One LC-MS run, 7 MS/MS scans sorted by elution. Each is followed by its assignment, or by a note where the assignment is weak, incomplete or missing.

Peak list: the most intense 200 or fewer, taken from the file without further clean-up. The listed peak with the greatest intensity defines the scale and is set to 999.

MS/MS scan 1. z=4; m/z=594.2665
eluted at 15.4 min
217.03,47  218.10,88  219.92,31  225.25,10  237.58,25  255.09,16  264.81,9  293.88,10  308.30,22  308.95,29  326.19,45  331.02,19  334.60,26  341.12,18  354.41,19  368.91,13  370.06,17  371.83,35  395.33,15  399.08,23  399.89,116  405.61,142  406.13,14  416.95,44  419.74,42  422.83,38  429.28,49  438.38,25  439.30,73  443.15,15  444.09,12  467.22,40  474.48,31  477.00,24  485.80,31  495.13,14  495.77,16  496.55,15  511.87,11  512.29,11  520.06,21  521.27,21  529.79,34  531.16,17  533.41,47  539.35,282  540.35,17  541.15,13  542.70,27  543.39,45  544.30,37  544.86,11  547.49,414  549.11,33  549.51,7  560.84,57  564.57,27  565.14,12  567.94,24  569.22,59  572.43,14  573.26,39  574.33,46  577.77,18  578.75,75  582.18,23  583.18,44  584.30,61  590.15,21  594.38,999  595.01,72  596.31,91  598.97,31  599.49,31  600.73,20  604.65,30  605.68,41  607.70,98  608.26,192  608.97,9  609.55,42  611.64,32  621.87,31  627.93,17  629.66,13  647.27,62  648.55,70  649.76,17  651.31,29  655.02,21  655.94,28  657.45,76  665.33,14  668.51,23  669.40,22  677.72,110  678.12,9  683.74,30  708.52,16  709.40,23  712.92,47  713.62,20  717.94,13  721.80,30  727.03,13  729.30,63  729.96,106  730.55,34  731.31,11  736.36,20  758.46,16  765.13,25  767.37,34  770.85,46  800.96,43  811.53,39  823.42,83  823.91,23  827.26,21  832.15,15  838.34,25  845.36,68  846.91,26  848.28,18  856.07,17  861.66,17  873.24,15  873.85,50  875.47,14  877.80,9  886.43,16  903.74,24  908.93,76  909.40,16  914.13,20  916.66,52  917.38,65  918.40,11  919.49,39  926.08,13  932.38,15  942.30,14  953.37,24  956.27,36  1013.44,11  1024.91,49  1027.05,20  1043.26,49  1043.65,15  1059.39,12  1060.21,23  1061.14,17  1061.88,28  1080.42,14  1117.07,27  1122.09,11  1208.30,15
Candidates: {"TSHSESTDSEVHSGGSHRPHSR": 0.98}
Labelled peaks: b3 326.19, y11-18^3+ or y11-17^3+ 399.89, y11^3+ 405.61, y10^2+ 539.35, y11^2+ 608.26, y12^2+ 657.45, b8 845.36, y16^2+ 873.85, y17^2+ 917.38, b9 932.38, y19^2+ 1024.91

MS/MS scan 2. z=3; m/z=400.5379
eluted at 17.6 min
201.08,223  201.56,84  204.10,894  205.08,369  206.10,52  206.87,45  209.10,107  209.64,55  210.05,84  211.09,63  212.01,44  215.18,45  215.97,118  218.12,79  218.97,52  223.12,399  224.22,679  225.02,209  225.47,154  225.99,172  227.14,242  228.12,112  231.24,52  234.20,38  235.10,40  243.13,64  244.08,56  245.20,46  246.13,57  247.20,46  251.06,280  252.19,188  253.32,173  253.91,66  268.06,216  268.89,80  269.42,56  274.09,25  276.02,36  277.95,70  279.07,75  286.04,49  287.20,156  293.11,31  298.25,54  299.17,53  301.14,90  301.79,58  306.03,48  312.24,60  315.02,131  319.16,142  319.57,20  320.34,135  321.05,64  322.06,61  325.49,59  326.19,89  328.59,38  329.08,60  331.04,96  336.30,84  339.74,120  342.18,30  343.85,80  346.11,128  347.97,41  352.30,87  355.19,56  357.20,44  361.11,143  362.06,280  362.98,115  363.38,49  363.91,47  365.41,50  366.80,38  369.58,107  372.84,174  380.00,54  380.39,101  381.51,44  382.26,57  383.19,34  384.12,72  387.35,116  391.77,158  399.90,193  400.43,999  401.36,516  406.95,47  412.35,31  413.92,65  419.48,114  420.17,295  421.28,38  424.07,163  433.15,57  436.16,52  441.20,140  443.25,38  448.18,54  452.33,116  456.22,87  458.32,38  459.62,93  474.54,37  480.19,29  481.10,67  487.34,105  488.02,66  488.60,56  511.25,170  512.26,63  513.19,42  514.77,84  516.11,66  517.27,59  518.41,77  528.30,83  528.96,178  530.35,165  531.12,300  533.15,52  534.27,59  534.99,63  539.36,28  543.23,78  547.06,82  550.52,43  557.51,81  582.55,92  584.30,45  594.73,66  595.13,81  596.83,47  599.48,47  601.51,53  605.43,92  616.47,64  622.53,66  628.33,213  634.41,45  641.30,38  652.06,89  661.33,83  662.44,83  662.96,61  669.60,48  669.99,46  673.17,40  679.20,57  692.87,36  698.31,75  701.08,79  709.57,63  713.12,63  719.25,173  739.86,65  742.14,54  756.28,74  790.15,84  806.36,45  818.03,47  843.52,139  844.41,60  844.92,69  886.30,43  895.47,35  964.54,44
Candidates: none found

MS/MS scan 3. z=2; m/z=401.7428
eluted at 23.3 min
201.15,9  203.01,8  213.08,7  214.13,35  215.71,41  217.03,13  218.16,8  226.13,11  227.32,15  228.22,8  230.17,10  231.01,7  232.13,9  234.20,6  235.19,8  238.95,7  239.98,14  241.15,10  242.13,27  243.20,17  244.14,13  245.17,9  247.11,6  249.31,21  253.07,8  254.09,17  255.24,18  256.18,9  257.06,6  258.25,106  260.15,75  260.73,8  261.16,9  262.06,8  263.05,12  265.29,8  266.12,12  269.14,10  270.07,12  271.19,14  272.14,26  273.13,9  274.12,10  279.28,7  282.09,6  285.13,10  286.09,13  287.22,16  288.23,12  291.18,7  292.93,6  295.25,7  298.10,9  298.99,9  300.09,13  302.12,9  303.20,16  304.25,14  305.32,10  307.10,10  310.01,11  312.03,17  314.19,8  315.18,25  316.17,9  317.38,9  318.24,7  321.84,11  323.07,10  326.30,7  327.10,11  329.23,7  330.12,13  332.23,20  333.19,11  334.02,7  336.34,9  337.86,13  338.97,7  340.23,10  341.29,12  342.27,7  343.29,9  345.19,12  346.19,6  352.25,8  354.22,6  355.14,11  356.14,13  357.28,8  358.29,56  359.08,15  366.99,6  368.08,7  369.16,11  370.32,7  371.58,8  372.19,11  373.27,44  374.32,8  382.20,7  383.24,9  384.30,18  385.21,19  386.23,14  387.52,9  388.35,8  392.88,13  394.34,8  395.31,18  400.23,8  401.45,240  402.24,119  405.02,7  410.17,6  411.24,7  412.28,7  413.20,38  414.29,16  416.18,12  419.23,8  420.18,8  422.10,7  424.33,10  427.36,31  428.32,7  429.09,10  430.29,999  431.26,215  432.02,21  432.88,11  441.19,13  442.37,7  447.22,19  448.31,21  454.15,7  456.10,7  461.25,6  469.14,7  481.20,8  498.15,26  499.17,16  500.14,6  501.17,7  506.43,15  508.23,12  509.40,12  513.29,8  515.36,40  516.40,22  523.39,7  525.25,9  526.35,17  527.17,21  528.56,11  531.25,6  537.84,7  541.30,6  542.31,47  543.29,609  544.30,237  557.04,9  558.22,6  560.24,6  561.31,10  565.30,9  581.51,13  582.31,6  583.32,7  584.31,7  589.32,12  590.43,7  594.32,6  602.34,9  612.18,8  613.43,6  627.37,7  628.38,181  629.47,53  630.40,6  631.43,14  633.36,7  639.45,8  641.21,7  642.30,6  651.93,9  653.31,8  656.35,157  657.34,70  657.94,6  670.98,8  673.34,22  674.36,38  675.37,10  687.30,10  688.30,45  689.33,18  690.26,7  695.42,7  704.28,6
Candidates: {"GRTDILK": 0.60}
Labelled peaks: b2 214.13, y2-18 242.13, y2 260.15, b3 315.18, y3 373.27, y3 isotope 374.32, b4-17 413.20, b4 430.29, b4 isotope 431.26, b5 543.29, b5 isotope 544.30, a6 628.38, b6 656.35, b6 isotope 657.34

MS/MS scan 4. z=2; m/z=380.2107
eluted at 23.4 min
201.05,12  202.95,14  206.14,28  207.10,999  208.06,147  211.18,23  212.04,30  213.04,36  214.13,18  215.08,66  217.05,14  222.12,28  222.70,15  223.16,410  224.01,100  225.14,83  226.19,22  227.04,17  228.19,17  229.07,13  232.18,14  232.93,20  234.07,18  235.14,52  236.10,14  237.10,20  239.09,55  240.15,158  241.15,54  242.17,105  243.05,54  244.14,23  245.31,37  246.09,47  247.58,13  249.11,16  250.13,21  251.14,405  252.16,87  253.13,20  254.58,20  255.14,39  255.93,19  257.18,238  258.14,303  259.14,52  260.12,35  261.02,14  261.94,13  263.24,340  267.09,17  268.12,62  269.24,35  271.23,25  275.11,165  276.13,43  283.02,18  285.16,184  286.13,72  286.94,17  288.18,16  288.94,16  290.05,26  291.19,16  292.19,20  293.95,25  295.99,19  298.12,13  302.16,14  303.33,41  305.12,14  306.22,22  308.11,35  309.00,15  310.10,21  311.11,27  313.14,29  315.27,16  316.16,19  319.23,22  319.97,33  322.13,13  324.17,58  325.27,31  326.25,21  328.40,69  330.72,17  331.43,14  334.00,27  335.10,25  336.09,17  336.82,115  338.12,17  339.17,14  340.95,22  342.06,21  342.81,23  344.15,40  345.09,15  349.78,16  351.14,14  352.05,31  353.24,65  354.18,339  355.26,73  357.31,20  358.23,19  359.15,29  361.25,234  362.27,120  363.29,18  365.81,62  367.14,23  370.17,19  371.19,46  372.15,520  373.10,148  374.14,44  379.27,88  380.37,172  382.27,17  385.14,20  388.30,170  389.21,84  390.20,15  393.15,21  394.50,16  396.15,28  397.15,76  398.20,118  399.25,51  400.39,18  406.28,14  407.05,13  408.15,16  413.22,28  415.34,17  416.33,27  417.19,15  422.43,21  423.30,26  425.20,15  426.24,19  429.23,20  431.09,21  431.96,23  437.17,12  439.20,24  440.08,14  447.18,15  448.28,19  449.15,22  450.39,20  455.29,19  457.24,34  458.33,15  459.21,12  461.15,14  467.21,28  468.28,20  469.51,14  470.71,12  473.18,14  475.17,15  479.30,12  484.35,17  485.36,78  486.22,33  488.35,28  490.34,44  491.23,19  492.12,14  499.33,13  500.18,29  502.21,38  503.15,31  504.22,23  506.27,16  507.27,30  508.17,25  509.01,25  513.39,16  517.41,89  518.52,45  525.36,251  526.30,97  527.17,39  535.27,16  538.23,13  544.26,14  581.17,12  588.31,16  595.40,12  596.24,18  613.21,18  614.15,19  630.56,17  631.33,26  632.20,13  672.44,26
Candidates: no confident match

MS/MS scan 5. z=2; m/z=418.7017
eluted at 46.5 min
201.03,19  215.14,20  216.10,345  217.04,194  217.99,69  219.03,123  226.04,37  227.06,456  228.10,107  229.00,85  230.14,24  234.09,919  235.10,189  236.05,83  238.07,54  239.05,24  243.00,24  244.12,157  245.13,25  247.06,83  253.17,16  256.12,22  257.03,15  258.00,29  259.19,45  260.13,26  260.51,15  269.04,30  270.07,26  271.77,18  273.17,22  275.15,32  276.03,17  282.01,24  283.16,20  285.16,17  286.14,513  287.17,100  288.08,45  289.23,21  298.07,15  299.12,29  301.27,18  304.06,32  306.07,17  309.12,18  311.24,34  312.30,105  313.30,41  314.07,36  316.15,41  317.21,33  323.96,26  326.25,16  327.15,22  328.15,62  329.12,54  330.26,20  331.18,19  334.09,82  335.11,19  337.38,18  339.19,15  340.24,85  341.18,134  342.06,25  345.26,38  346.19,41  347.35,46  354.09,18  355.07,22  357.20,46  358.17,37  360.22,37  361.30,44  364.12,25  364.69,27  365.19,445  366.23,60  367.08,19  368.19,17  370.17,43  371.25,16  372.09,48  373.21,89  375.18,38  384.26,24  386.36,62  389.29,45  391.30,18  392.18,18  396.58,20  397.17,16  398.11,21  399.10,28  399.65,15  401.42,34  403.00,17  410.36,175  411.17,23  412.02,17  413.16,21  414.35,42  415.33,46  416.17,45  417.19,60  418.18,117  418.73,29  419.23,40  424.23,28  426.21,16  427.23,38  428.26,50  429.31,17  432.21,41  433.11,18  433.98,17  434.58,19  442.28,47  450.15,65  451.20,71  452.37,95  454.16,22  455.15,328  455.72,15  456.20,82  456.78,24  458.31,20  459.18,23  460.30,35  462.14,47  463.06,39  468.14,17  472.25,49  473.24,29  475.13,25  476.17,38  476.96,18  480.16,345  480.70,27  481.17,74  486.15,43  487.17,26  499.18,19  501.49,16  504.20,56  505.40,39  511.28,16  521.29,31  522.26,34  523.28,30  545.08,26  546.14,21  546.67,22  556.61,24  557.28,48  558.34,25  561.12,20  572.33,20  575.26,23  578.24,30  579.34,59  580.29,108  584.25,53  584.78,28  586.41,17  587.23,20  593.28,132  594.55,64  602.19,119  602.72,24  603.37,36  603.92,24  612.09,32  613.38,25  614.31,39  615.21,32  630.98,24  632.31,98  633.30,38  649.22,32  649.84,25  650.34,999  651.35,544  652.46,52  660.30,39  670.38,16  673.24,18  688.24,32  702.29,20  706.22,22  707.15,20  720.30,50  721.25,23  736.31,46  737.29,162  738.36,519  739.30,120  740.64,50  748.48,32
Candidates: {"WGIDMSK": 0.80}
Labelled peaks: a2 216.10, y2 234.09, b2 244.12, b3 357.20, y3 365.19, y3 isotope 366.23, b4 472.25, y4 480.16, y5 593.28, y6-18 632.31, y6 650.34, y6 isotope 651.35

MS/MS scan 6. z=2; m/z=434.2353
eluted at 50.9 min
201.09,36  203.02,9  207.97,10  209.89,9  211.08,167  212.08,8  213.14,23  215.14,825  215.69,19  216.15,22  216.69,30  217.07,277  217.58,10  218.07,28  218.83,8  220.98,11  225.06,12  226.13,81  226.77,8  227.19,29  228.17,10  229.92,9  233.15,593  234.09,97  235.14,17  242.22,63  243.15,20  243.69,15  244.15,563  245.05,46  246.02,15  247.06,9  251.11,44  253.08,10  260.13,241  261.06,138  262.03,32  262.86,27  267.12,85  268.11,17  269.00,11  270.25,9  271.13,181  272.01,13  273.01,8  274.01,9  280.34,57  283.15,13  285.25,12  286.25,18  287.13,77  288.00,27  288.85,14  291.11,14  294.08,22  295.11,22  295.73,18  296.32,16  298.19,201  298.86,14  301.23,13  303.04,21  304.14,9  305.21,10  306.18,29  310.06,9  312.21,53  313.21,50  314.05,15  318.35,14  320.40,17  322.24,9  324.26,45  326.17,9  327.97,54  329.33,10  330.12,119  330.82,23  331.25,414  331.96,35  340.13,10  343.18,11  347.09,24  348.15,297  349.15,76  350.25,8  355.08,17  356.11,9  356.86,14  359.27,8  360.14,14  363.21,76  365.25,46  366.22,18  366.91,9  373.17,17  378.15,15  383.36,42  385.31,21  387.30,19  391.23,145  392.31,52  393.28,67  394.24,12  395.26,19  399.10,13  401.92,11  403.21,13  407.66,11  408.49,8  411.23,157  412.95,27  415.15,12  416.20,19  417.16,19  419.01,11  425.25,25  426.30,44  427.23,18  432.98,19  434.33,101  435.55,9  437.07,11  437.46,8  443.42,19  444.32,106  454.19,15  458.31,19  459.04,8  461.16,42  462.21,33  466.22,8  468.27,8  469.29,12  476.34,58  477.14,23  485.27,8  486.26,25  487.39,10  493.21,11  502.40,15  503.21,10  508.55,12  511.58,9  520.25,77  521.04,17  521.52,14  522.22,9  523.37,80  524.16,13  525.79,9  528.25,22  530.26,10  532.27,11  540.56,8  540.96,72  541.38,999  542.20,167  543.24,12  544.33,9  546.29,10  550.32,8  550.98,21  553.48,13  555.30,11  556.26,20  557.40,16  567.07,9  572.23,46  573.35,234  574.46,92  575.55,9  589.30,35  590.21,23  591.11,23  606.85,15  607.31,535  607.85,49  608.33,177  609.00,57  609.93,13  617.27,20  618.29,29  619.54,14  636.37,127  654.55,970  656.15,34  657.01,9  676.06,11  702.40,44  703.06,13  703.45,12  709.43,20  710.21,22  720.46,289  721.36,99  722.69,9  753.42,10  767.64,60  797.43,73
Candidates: no peptide assigned

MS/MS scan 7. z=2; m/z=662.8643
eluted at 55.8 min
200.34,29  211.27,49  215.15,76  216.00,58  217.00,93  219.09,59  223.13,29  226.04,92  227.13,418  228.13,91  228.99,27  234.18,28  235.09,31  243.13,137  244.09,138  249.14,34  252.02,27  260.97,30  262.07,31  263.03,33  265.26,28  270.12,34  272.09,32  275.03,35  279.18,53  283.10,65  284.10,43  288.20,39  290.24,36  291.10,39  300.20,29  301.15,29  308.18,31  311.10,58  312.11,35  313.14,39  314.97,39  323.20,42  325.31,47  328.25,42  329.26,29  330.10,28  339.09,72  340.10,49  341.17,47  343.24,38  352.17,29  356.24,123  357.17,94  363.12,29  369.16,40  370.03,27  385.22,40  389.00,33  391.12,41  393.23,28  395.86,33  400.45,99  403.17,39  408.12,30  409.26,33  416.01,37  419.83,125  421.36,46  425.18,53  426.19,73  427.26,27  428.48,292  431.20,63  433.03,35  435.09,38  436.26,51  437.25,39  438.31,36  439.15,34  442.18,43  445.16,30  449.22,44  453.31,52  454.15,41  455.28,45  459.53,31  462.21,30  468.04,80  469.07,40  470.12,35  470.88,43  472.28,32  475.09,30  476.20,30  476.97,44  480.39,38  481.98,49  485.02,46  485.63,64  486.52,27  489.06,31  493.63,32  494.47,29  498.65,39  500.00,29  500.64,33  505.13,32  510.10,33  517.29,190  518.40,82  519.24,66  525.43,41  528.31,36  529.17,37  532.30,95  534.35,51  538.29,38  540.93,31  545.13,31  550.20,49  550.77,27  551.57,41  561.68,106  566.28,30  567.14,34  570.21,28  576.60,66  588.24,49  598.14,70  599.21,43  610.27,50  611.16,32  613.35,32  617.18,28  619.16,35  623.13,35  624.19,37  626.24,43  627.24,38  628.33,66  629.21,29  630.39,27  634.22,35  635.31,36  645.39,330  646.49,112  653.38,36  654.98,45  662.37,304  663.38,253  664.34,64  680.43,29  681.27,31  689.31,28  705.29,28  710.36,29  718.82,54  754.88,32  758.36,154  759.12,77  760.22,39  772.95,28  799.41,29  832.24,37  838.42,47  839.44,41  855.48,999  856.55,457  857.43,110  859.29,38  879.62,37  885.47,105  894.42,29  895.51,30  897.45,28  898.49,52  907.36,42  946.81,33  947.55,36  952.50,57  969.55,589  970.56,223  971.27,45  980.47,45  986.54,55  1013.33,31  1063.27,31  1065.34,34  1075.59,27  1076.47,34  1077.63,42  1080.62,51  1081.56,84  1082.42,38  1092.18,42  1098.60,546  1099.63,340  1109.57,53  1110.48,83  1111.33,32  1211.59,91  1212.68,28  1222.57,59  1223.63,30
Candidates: {"ILENPIQNLDR": 0.98}
Labelled peaks: b2 227.13, y2 290.24, a3 328.25, b3 356.24, y3 403.17, y7^2+ 428.48, y4 517.29, y4 isotope 518.40, y5 645.39, y5 isotope 646.49, b6 680.43, y6 758.36, y7 855.48, y7 isotope 856.55, y8 969.55, y8 isotope 970.56, y9-17 1081.56, y9-17 isotope 1082.42, y9 1098.60, y9 isotope 1099.63, y10 1211.59, y10 isotope 1212.68

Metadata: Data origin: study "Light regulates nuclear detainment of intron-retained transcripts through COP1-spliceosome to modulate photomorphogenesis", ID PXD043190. The sample was sourced from Arabidopsis thaliana. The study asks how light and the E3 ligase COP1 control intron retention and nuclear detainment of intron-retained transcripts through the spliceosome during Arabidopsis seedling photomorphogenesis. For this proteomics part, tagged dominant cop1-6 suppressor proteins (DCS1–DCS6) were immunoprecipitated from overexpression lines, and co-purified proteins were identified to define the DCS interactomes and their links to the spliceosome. enzyme=trypsin. MS2 spectra: HCD, acquired on Orbitrap Fusion. Fragment m/z values are accurate only to about 0.5.